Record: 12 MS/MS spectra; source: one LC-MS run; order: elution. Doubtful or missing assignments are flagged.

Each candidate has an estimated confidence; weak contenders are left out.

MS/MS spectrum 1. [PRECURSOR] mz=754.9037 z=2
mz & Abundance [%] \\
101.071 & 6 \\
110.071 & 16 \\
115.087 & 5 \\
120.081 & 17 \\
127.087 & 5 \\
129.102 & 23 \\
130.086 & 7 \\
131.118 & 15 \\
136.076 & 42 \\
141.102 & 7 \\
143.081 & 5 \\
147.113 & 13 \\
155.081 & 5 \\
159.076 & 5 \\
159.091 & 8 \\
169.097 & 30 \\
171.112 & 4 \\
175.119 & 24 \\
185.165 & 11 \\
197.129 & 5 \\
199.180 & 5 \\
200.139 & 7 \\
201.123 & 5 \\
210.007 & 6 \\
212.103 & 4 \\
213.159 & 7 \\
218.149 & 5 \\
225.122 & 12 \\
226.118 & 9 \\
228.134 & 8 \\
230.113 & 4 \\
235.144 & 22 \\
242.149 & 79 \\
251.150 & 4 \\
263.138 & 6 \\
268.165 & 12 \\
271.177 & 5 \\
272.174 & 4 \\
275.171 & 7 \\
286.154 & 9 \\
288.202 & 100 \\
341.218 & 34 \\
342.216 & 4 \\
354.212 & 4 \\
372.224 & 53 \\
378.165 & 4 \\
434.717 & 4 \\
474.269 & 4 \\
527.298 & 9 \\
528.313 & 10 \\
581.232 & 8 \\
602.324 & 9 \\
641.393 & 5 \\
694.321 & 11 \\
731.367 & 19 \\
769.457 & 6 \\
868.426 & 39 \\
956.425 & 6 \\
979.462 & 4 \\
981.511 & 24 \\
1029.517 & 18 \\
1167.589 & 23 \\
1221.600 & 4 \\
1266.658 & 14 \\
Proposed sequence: IQVWLHEQADLR via the M+1 peak
Certainty: near certain
Not ruled out: none
Marked peaks:
y1 +R	175.119
y2 +L	288.202
y4 +AD	474.269
y5 +Q	602.324
y6 +E	731.367
y7 +H	868.426
y7^2	434.717
y8 +L	981.511
y9 +W	1167.589
y10 +V	1266.658
b2 +IQ	242.149
b3 +V	341.218
b4 +W	527.298
y2-NH3	271.177
b2-NH3	225.122
int(QV-CO)	200.139
int(QV)	228.134
int(LH)	251.150
int(VW)	286.154
imm(Q)	101.071
imm(H)	110.071
imm(W)	159.091

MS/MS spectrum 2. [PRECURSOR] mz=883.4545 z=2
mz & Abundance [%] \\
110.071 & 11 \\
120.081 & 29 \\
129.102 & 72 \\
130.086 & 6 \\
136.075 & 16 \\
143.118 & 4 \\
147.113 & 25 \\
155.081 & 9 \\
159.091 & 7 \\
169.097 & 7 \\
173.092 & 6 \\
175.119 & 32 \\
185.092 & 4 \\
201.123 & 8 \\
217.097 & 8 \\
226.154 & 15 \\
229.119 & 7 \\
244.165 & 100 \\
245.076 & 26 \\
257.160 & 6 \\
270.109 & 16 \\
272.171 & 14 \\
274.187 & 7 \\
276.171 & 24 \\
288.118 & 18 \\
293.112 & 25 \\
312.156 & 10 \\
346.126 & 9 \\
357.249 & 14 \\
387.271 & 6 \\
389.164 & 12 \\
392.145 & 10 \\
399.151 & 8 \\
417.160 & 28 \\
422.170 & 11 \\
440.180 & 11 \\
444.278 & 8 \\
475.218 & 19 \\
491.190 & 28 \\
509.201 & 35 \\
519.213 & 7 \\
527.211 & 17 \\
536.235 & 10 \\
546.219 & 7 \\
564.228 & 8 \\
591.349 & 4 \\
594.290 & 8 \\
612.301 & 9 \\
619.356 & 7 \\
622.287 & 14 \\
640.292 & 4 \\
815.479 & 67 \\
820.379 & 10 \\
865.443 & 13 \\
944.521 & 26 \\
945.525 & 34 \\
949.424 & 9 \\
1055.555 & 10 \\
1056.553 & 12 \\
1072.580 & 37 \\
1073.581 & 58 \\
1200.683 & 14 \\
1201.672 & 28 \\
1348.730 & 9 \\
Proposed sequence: ATDEFKQEPVTMIVR via the M+2 peak
Certainty: near certain
Not ruled out: none
Marked peaks:
y1 +R	175.119
y2 +V	274.187
y3 +I	387.271
y5 +TM	619.356
y7 +PV	815.479
y8 +E	944.521
y9 +Q	1072.580
y10 +K	1200.683
b2 +AT	173.092
b3 +D	288.118
b4 +E	417.160
b5 +F	564.228
b7 +KQ	820.379
b8 +E	949.424
b8^2	475.218
y2-NH3	257.160
y9-NH3	1055.555
b2-H2O	155.081
b3-H2O	270.109
b4-H2O	399.151
b5-H2O	546.219
a4	389.164
a5	536.235
int(TDE)	346.126
int(DEF)	392.145
imm(F)	120.081
y8 13C	945.525
y9-NH3 13C	1056.553
y9 13C	1073.581

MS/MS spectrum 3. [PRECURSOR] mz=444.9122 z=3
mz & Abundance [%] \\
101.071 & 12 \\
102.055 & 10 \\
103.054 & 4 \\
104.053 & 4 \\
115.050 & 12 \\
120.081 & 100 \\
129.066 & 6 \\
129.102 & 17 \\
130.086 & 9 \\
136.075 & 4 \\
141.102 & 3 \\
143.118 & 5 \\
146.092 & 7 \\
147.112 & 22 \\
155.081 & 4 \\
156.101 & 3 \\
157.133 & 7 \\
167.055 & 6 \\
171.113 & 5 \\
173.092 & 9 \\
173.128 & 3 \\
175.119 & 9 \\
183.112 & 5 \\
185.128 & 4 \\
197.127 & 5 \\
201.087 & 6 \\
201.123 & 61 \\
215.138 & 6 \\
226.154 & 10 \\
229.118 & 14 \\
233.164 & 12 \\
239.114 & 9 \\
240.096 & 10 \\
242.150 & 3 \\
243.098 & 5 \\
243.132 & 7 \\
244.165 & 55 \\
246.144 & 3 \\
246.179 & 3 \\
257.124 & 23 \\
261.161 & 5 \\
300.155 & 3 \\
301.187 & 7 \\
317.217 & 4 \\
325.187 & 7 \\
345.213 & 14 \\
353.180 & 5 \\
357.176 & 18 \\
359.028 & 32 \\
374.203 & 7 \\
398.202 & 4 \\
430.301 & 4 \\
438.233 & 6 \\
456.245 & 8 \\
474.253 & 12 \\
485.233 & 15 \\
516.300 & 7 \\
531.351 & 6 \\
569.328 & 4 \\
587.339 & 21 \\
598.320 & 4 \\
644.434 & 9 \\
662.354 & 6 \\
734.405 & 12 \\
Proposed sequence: DIQQIFIETPK via the M+1 peak
Certainty: near certain
Not ruled out: none
Marked peaks:
y1 +K	147.112
y2 +P	244.165
y3 +T	345.213
y4 +E	474.253
y5 +I	587.339
y6 +F	734.405
b2 +DI	229.118
b3 +Q	357.176
b4 +Q	485.233
b5 +I	598.320
y1-H2O	129.102
y1-NH3	130.086
y2-H2O	226.154
y4-H2O	456.245
y5-H2O	569.328
a2	201.123
int(IE-CO)	215.138
int(IF-CO)	233.164
int(IQ)	242.150
int(IE)	243.132
int(QQ)	257.124
int(IF)	261.161
imm(Q)	101.071
imm(E)	102.055
imm(F)	120.081

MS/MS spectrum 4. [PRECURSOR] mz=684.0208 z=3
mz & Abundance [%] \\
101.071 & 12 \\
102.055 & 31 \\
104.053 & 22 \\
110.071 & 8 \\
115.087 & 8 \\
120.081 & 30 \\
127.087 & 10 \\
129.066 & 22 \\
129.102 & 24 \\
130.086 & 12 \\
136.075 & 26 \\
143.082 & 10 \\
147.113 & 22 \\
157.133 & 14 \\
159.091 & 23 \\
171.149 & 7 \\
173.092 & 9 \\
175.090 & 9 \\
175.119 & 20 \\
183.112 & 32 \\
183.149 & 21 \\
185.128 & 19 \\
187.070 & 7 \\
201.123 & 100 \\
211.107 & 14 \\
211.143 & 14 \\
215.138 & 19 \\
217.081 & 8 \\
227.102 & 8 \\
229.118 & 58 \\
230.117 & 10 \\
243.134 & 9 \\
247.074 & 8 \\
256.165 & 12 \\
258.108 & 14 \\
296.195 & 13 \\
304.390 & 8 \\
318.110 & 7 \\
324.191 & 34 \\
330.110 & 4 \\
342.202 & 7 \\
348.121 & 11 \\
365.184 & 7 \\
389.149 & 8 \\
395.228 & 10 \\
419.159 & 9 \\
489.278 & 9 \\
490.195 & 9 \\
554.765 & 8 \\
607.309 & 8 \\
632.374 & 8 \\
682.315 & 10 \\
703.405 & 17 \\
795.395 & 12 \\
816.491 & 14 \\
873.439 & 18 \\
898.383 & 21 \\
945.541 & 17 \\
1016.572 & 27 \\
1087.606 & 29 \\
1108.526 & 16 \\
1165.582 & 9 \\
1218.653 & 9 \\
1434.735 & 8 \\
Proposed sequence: EVIAAMDTMAAELATQQKK via the M+1 peak
Certainty: near certain
Not ruled out: none
Marked peaks:
y1 +K	147.113
y5	632.374
y6 +A	703.405
y7 +L	816.491
y8 +E	945.541
y9 +A	1016.572
y10 +A	1087.606
y11 +M	1218.653
y13 +DT	1434.735
b2 +EV	229.118
b3 +I	342.202
y1-H2O	129.102
y1-NH3	130.086
b2-H2O	211.107
b3-H2O	324.191
b4-H2O	395.228
a1	102.055
a2	201.123
int(AA-CO)	115.087
int(AA)	143.082
int(IA-CO)	157.133
int(AT)	173.092
int(IA)	185.128
int(EL-CO)	215.138
int(DT)	217.081
int(EL)	243.134
int(MD)	247.074
int(IAA)	256.165
int(AMD)	318.110
int(MDT-H2O)	330.110
int(MDT)	348.121
int(AAMD)	389.149
int(AMDT)	419.159
imm(Q)	101.071
imm(M)	104.053

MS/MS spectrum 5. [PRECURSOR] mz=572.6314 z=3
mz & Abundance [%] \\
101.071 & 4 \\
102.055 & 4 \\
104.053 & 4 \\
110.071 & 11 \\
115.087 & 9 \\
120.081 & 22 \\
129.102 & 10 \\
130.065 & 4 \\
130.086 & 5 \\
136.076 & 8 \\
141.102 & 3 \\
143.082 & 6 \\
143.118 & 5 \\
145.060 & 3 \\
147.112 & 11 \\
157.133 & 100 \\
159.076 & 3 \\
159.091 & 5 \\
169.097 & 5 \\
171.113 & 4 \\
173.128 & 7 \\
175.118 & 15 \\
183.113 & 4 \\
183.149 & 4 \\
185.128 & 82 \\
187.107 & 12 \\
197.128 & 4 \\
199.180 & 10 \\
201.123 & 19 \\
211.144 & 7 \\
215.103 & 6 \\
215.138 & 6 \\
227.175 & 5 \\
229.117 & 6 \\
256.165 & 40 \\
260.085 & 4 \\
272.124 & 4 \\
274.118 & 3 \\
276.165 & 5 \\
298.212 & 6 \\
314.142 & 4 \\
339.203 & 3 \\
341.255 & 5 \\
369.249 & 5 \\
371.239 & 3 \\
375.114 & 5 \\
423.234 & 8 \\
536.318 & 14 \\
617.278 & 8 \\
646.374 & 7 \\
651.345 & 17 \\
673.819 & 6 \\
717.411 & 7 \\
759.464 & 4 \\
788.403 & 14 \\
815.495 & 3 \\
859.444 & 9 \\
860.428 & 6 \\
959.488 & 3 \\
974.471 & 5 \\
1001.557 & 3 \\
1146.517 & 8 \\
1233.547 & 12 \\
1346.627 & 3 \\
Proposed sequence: ALAILSGDDAHDLFTR via the M+1 peak
Certainty: near certain
Not ruled out: none
Marked peaks:
y1 +R	175.118
y2 +T	276.165
y3 +F	423.234
y4 +L	536.318
y5 +D	651.345
y6 +H	788.403
y7 +A	859.444
y8 +D	974.471
y10 +GD	1146.517
y11 +S	1233.547
y11^2	617.278
y12 +L	1346.627
y12^2	673.819
b2 +AL	185.128
b3 +A	256.165
b4 +I	369.249
a2	157.133
a4	341.255
int(SG)	145.060
int(LS-CO)	173.128
int(LS-H2O)	183.113
int(IL-CO)	199.180
int(LS)	201.123
int(IL)	227.175
int(DL)	229.117
int(SGD)	260.085
int(LAI)	298.212
int(SGDD)	375.114
imm(H)	110.071
imm(F)	120.081

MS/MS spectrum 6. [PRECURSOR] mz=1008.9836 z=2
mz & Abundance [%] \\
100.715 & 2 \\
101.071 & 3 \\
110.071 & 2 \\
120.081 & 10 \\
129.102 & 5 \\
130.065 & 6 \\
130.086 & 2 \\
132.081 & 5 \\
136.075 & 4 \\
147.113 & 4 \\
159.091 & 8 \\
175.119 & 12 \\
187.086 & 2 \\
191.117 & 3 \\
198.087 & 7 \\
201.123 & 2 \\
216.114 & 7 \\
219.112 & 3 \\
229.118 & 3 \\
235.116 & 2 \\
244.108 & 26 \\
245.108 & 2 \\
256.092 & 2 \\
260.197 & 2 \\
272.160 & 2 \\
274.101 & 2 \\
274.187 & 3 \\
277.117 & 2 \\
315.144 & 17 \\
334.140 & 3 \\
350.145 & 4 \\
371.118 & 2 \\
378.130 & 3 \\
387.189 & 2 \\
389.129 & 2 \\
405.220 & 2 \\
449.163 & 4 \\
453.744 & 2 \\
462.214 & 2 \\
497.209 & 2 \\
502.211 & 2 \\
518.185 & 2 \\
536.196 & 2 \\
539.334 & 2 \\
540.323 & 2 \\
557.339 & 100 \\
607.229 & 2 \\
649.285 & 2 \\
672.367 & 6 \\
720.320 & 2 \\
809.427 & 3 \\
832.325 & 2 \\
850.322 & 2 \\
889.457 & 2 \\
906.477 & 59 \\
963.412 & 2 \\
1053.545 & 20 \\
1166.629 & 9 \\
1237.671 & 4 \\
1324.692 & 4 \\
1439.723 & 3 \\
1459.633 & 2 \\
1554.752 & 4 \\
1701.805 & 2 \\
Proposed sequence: GWAFDDSALFPHDPSVVR via the M+1 peak
Certainty: near certain
Not ruled out: none
Marked peaks:
y1 +R	175.119
y2 +V	274.187
y5 +PSV	557.339
y6 +D	672.367
y7 +H	809.427
y8 +P	906.477
y9 +F	1053.545
y10 +L	1166.629
y11 +A	1237.671
y12 +S	1324.692
y13 +D	1439.723
y14 +D	1554.752
y15 +F	1701.805
b2 +GW	244.108
b3 +A	315.144
b4 +F	462.214
b9	963.412
b13	1459.633
y5-H2O	539.334
y8-NH3	889.457
b8-H2O	832.325
a2	216.114
int(AF-CO)	191.117
int(AF)	219.112
int(DSA-H2O)	256.092
int(SAL)	272.160
int(DSA)	274.101
int(AFD)	334.140
int(PHD)	350.145
int(FDD)	378.130
int(DSAL)	387.189
int(DDSA)	389.129
int(AFDD)	449.163
int(FPHD)	497.209
imm(H)	110.071
imm(F)	120.081
imm(W)	159.091

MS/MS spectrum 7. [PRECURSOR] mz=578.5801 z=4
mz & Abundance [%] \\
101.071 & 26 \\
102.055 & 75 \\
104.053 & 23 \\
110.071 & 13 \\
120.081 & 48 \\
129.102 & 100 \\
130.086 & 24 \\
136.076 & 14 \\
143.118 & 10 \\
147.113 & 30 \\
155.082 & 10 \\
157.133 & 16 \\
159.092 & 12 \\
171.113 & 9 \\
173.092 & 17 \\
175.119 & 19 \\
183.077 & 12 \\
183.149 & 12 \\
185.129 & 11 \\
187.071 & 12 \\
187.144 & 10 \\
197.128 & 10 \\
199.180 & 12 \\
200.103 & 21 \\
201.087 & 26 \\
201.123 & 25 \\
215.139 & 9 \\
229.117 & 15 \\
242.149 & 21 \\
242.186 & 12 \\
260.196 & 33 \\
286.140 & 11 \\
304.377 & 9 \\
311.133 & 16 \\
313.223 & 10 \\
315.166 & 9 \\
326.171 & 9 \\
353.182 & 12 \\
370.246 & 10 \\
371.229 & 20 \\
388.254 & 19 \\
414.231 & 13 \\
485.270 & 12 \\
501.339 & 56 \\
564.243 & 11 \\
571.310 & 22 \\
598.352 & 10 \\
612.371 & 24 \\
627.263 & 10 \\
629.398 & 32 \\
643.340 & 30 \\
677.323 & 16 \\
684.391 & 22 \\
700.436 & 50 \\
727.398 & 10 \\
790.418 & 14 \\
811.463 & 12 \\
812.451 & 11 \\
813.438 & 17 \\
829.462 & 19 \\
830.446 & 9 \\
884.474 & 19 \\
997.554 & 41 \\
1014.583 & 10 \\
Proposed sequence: KLAEEIEALKGEVAEAQLQLK via the M+1 peak
Certainty: near certain
Not ruled out: none
Marked peaks:
y1 +K	147.113
y2 +L	260.196
y3 +Q	388.254
y4 +L	501.339
y5 +Q	629.398
y6 +A	700.436
b2 +KL	242.186
b3 +A	313.223
b5 +EE	571.310
b6 +I	684.391
b7 +E	813.438
b8 +A	884.474
b9 +L	997.554
y1-H2O	129.102
y1-NH3	130.086
y3-H2O	370.246
y3-NH3	371.229
y5-NH3	612.371
y7-H2O	811.463
y7-NH3	812.451
int(GEV)	286.140
int(KGE)	315.166
int(KGEV)	414.231
imm(Q)	101.071
imm(E)	102.055

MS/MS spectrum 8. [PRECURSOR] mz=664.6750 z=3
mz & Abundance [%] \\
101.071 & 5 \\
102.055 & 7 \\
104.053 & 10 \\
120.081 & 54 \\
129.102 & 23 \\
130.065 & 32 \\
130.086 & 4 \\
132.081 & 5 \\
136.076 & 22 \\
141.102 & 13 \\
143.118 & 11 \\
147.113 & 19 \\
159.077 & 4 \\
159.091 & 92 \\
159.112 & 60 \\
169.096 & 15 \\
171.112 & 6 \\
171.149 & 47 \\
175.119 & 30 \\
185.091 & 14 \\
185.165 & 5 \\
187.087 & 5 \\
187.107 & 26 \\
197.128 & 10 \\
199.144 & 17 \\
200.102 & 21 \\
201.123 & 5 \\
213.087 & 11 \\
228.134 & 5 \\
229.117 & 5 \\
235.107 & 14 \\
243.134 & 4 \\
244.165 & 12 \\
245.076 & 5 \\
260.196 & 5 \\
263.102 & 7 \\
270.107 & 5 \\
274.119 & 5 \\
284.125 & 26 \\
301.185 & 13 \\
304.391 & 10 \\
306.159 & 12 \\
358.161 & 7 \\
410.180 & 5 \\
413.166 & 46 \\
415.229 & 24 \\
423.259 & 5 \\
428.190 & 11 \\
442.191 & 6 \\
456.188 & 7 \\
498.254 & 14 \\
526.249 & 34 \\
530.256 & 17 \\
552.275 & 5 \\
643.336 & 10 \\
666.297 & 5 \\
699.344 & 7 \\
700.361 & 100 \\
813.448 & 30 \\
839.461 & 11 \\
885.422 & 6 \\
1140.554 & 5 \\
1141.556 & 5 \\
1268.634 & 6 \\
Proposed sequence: VVPADQ[+0.9840]IPDGWLGLDNGPK
Certainty: likely
Not ruled out: VVPADQIPDGWLGLDNGPK via the M+1 peak [long shot]
The extra dalton could be deamidation or an isotope peak.
Marked peaks under the best match:
y1 +K	147.113
y2 +P	244.165
y3 +G	301.185
y4 +N	415.229
y5 +D	530.256
y6 +L	643.336
y7 +G	700.361
y8 +L	813.448
y12	1268.634
b2 +VV	199.144
y1-H2O	129.102
y1-NH3	130.086
a2	171.149
int(PDG)	270.107
int(PAD)	284.125
int(DQ[+0.9840]I)	358.161
int(PADQ[+0.9840])	413.166
int(PDGW)	456.188
int(PADQ[+0.9840]I)	526.249
imm(W)	159.091

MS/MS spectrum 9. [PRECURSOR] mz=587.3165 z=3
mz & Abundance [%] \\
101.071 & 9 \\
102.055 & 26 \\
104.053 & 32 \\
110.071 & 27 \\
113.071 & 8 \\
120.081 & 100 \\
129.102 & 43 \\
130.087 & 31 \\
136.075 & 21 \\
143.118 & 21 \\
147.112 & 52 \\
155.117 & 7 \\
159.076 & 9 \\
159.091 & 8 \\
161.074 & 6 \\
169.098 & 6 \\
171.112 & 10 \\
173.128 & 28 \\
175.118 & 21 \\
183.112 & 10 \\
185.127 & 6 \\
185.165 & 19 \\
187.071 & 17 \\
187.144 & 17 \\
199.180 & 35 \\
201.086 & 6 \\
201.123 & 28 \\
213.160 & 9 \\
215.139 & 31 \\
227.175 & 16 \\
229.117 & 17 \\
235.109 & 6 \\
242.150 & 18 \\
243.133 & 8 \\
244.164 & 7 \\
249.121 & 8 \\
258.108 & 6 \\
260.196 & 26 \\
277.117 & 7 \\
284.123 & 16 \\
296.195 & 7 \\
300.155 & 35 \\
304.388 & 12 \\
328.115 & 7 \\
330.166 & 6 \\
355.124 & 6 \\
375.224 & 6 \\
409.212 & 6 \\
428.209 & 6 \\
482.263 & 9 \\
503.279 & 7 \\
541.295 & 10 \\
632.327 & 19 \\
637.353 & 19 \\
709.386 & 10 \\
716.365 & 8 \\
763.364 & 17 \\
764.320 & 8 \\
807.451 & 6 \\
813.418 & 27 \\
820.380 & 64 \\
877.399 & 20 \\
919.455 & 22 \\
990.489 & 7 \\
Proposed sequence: IGELQVSIVGMEQDLK via the M+1 peak
Certainty: near certain
Not ruled out: none
Marked peaks:
y1 +K	147.112
y2 +L	260.196
y3 +D	375.224
y4 +Q	503.279
y5 +E	632.327
y6 +M	763.364
y7 +G	820.380
y8 +V	919.455
b2 +IG	171.112
b3 +E	300.155
b5 +LQ	541.295
y1-H2O	129.102
y1-NH3	130.087
b7-H2O	709.386
a2	143.118
int(GELQ)	428.209
imm(Q)	101.071
imm(E)	102.055
imm(M)	104.053

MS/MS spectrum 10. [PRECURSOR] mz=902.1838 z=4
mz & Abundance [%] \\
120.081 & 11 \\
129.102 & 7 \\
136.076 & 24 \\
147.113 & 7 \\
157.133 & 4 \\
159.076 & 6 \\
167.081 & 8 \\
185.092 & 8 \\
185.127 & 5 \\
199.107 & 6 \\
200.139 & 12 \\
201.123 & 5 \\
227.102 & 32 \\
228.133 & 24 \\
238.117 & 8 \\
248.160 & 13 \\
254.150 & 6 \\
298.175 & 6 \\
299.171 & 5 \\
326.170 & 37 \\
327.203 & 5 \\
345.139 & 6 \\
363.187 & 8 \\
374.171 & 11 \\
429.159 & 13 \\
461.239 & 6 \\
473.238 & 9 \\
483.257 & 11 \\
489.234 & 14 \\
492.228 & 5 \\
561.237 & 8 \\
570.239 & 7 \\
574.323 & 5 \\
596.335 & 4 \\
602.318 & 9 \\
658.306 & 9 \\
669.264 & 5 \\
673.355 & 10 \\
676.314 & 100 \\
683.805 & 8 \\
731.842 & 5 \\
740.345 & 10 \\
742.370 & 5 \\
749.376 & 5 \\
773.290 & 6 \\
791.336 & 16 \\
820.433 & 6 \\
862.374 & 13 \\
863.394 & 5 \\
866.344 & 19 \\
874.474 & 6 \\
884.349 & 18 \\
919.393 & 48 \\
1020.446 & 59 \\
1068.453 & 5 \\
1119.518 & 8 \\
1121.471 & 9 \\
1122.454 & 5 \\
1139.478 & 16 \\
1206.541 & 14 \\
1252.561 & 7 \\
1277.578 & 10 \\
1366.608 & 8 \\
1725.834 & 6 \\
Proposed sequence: EMAAHAEGSPSALNIVFPEVYLASVTGADPSEDTK via the M+2 peak
Certainty: near certain
Not ruled out: none
Marked peaks:
y1 +K	147.113
y2 +T	248.160
y3 +D	363.187
y4 +E	492.228
y6 +PS	676.314
y7 +D	791.336
y8 +A	862.374
y9 +G	919.393
y10 +T	1020.446
y11 +V	1119.518
y12 +S	1206.541
y13 +A	1277.578
b9	884.349
b11 +PS	1068.453
b12 +A	1139.478
b12^2	570.239
b13 +L	1252.561
b14 +N	1366.608
b14^2	683.805
b15^2 +I	740.345
b17 +VF	1725.834
y1-H2O	129.102
y6-H2O	658.306
b9-H2O	866.344
b12-H2O	1121.471
b12-H2O^2	561.237
b15-NH3^2	731.842
int(AL-CO)	157.133
int(SA)	159.076
int(SP-H2O)	167.081
int(SP)	185.092
int(AL)	185.127
int(PE-CO)	199.107
int(LN-CO)	200.139
int(VT)	201.123
int(PE)	227.102
int(LN)	228.133
int(ALN)	299.171
int(PEV)	326.170
int(NIV)	327.203
int(AEGS)	345.139
int(FPE)	374.171
int(DPSE)	429.159
int(VFPE)	473.238
int(PSALN)	483.257
int(PEVY)	489.234
int(PSALNI)	596.335
int(PEVYL)	602.318
int(PEVYLA)	673.355
imm(F)	120.081
imm(Y)	136.076

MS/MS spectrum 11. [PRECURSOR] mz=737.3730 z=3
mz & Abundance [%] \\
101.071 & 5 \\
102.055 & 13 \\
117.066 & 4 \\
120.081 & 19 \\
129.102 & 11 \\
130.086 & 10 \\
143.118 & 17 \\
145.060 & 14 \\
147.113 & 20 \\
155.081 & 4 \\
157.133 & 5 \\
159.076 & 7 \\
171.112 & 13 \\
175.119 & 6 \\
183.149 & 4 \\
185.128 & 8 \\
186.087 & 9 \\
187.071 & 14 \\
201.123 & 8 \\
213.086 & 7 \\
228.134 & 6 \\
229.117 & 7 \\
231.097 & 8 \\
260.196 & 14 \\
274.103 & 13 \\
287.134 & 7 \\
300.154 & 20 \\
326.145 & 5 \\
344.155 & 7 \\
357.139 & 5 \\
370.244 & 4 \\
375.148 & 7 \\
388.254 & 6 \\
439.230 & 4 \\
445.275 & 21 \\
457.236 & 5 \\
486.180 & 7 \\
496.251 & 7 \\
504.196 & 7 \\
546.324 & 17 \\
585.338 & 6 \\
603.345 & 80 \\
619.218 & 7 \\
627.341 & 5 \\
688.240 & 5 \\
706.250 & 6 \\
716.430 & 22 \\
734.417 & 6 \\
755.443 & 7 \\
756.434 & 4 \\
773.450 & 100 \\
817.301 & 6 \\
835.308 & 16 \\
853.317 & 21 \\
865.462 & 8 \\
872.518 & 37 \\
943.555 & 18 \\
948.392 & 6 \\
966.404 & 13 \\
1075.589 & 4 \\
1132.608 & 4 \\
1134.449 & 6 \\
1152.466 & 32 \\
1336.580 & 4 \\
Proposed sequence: SGETEDSFIADLAVGLGTGQIK via the M+2 peak
Certainty: near certain
Not ruled out: none
Marked peaks:
y1 +K	147.113
y2 +I	260.196
y3 +Q	388.254
y4 +G	445.275
y5 +T	546.324
y6 +G	603.345
y7 +L	716.430
y8 +G	773.450
y9 +V	872.518
y10 +A	943.555
b2 +SG	145.060
b3 +E	274.103
b4 +T	375.148
b5 +E	504.196
b6 +D	619.218
b7 +S	706.250
b8 +F	853.317
b9 +I	966.404
b11 +AD	1152.466
b13 +LA	1336.580
y1-H2O	129.102
y1-NH3	130.086
y3-H2O	370.244
y6-H2O	585.338
y8-H2O	755.443
b4-H2O	357.139
b5-H2O	486.180
b7-H2O	688.240
b8-H2O	835.308
b9-H2O	948.392
b11-H2O	1134.449
a2	117.066
int(AV-CO)	143.118
int(IA-CO)	157.133
int(GT)	159.076
int(AV)	171.112
int(IA)	185.128
int(GQ)	186.087
int(GE)	187.071
int(DL-CO)	201.123
int(ET-H2O)	213.086
int(AVG)	228.134
int(DL)	229.117
int(ET)	231.097
int(TGQ)	287.134
int(IAD)	300.154
int(GTGQ)	344.155
imm(Q)	101.071
imm(E)	102.055
imm(F)	120.081

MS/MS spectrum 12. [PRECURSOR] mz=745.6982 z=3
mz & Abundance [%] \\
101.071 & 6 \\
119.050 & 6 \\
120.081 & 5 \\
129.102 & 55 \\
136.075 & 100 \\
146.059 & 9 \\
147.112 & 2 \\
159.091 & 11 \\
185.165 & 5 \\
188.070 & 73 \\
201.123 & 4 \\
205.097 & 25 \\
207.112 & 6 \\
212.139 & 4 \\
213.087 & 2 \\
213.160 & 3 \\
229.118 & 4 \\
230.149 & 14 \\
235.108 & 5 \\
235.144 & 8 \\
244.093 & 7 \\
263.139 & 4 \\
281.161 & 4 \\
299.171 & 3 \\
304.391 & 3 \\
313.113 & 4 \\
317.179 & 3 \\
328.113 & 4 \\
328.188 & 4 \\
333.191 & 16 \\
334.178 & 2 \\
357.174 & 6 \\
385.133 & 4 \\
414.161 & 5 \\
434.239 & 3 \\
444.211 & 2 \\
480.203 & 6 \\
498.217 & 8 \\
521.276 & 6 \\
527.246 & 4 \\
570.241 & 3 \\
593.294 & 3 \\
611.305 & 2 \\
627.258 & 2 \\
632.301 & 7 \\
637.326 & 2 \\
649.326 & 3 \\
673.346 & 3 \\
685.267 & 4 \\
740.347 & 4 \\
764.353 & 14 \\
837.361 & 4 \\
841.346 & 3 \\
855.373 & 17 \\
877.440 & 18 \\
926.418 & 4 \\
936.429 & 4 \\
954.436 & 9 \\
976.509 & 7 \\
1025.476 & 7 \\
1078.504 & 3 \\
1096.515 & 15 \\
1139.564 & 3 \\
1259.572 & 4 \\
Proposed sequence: no confident match

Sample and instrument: Sample: Prorocentrum donghaiense. Trypsin digestion, Strata-X C18 desalting, high-pH reversed-phase fractionation into 10 fractions, each analysed twice by nano-LC-MS/MS on a Q Exactive HF, data-dependent top-30 acquisition, label-free. Enzymatic digestion was performed using trypsin. Measured on Q Exactive HF (HCD).